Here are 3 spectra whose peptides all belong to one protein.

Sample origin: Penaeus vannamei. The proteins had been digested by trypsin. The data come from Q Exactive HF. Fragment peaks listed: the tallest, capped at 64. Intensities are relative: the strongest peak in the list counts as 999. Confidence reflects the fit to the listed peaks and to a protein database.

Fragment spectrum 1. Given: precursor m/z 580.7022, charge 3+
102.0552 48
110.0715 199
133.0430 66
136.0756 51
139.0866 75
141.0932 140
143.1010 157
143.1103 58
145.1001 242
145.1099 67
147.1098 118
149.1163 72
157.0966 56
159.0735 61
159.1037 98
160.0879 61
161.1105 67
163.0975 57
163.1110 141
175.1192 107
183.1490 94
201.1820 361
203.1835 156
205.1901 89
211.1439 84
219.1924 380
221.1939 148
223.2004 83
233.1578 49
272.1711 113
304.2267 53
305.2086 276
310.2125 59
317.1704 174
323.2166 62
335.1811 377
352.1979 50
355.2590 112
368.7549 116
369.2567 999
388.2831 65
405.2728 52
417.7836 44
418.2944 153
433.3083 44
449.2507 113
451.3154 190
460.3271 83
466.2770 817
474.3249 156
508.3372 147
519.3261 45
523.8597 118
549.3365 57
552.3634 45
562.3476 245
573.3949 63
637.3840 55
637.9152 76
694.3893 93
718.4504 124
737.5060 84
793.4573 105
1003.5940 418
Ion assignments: 102.0552 is imm E | 175.1192 is y1 | 272.1711 is y2 | 310.2125 is int. PIV | 352.1979 is y3-NH3 | 369.2567 is b1++ | 417.7836 is b2++ | 449.2507 is y4-NH3 | 466.2770 is y4 | 474.3249 is b3++ | 523.8597 is b4++ | 573.3949 is b5++ | 637.9152 is b6++ | 694.3893 is y6 | 737.5060 is b1 | 793.4573 is y7 | 1003.5940 is y9
Best candidate: (itraq8)-K(itraq8)PIVVEPPPR (confident, 99%)

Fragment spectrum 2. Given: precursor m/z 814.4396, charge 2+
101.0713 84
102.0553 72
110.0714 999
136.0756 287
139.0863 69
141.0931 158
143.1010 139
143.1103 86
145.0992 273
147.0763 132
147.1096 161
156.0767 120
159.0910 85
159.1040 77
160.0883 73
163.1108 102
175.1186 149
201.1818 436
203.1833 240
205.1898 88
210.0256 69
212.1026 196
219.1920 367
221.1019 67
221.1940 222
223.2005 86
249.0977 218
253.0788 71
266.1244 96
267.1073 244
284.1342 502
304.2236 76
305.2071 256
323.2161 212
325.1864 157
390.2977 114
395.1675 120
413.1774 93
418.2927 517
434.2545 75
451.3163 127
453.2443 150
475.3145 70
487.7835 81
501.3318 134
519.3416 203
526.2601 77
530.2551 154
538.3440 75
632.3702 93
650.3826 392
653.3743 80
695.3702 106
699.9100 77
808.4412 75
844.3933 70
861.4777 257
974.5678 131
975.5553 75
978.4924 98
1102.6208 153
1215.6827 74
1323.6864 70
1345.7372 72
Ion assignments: 101.0713 is imm Q | 102.0553 is imm E | 110.0714 is imm H | 147.0763 is y1 | 212.1026 is int. PN | 266.1244 is y2-H2O | 267.1073 is y2-NH3 | 284.1342 is y2 | 325.1864 is int. PNI | 390.2977 is a1 | 395.1675 is y3-H2O | 413.1774 is y3 | 418.2927 is b1 | 453.2443 is int. PNIQ | 501.3318 is b2-H2O | 519.3416 is b2 | 526.2601 is y4 | 632.3702 is b3-H2O | 650.3826 is b3 | 695.3702 is int. PNIQIE | 861.4777 is b5 | 974.5678 is b6 | 978.4924 is y8 | 1102.6208 is b7
Best candidate: (itraq8)-LTMPNIQIEHQ (confident, 99%)

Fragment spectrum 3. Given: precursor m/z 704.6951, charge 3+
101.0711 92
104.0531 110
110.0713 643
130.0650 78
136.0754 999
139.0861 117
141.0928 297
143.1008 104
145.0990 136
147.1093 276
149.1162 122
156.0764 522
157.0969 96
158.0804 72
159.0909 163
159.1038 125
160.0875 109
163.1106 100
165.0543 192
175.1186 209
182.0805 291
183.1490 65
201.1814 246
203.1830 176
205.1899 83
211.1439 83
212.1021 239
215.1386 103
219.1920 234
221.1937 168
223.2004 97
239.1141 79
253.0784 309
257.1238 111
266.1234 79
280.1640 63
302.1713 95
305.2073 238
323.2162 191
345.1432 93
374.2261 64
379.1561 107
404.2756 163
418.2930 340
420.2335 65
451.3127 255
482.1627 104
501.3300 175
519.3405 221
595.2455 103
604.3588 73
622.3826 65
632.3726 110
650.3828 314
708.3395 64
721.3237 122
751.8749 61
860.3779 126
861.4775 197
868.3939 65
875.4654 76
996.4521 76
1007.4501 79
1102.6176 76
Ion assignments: 101.0711 is imm Q | 104.0531 is imm M | 110.0713 is imm H | 136.0754 is imm Y | 182.0805 is y1 | 345.1432 is y2 | 418.2930 is b1 | 501.3300 is b2-H2O | 519.3405 is b2 | 622.3826 is a3 | 632.3726 is b3-H2O | 650.3828 is b3 | 861.4775 is b5 | 875.4654 is b13-H2O++ | 1102.6176 is b7
Best candidate: (itraq8)-LTMPNIQIEHQGTYY (confident, 99%)

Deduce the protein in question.
Basement membrane-specific heparan sulfate proteoglycan core protein (C7M84_024880, A0A3R7MHL2).

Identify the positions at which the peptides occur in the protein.
LTMPNIQIEHQ (41-51), LTMPNIQIEHQGTYY (41-55), KPIVVEPPPR (208-217).

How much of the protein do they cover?
6%, that is 25 of 449 residues.